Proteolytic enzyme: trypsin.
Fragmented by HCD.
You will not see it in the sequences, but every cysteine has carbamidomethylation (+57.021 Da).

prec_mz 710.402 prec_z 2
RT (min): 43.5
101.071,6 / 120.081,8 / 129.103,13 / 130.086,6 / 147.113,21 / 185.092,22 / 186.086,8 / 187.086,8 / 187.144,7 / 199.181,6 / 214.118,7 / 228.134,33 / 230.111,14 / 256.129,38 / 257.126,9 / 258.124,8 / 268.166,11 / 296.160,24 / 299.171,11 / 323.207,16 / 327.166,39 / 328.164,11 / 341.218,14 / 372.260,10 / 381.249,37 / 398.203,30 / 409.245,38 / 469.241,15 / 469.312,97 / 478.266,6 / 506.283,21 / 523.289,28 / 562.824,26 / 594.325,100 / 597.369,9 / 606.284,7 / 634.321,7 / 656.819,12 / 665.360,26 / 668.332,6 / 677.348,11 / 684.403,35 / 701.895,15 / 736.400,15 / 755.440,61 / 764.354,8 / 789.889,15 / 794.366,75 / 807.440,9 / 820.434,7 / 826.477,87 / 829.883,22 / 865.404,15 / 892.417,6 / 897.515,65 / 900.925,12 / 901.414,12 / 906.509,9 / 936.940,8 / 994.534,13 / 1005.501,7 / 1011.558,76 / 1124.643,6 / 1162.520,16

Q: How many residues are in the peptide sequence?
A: The peptide has 14 residues.

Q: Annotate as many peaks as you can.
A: 147.113: y1 +K; 372.260: y3 +PK; 469.312: y4 +P; 597.369: y5 +Q; 684.403: y6 +S; 755.440: y7 +A; 826.477: y8 +A; 897.515: y9 +A; 1011.558: y10 +N; 506.283: y10(2+); 1124.643: y11 +I; 562.824: y11(2+); 296.160: b3 +[Gln->pyro-Glu]-QAI; 409.245: b4 +I; 523.289: b5 +N; 594.325: b6 +A; 665.360: b7 +A; 736.400: b8 +A; 129.103: y1-18; 130.086: y1-17; 994.534: y10-17; 268.166: a3; 381.249: a4; 186.086: int. NA; 214.118: int. AAA; 228.134: int. IN; 257.126: int. NAA; 299.171: int. INA; 323.207: int. PPK; 328.164: int. NAAA; 341.218: int. IIN; 101.071: Imm-Q

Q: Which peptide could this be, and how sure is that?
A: [Gln->pyro-Glu]-QAIINAAASQPPKK (confident)

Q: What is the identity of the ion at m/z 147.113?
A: m/z 147.113 = y1; the last residue (K), charge 1+.

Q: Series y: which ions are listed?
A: y1, y3, y4, y5, y6, y7, y8, y9, y10 and y11.